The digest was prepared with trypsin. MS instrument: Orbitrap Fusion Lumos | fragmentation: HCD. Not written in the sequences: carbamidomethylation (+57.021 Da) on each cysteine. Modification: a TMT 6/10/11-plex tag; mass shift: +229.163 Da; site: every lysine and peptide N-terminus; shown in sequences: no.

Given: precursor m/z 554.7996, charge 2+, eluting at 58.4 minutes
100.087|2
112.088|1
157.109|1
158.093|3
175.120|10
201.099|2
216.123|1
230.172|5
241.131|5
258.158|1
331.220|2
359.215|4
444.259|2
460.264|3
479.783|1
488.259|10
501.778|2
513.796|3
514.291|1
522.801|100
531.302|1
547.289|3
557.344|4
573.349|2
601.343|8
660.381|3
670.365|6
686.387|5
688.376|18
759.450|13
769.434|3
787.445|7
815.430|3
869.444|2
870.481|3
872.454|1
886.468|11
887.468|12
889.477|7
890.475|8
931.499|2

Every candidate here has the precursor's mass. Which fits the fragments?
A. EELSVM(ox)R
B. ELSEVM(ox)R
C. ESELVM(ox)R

EELSVM(ox)R, option A. Series b and y, matched ions: 6 for A, 4 for B and 4 for C.

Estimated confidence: near certain, 99%
Annotation: 112.09 R-NH3 immonium | 157.11 y1-H2O | 158.09 y1-NH3 | 175.12 y1 | 230.17 tag ion | 258.16 y2-CH4SO | 331.22 a1 | 359.22 b1 | 444.26 y4-CH4SO | 460.26 a2 | 488.26 b2 | 522.80 prec-CH4SO++ | 557.34 y5-CH4SO | 573.35 a3 | 601.34 b3 | 660.38 a4 | 670.37 b4-H2O | 686.39 y6-CH4SO | 688.38 b4 | 759.45 a5 | 769.43 b5-H2O | 787.45 b5 | 870.48 b6-CH4SO